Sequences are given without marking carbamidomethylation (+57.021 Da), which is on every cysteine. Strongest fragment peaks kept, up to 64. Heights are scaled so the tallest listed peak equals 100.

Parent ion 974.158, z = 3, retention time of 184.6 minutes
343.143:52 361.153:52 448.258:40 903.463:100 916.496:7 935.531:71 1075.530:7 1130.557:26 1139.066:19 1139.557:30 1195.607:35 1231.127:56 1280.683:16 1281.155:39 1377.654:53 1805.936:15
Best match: CSIVAIQEVDPQETNKYGVIAGEMIR, 0.60
Observed mass: 2919.452 Da
Assignments:
- 343.143: b3-H2O
- 361.153: b3
- 448.258: internal-KYGV
- 903.463: y16^2
- 1130.557: y20-NH3^2
- 1139.066: y20^2
- 1195.607: y21^2
- 1231.127: y22^2
- 1805.936: y16

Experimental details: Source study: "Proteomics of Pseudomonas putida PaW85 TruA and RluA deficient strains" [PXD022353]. This sample is of Pseudomonas putida KT2440 origin. The sample: strain: PaW85 (KT2440 isogenic); material: whole cells; genotype: wild type; medium: M9 glucose + casamino acids; time: mid-log phase. The protease used was trypsin. Instrument = LTQ Orbitrap XL.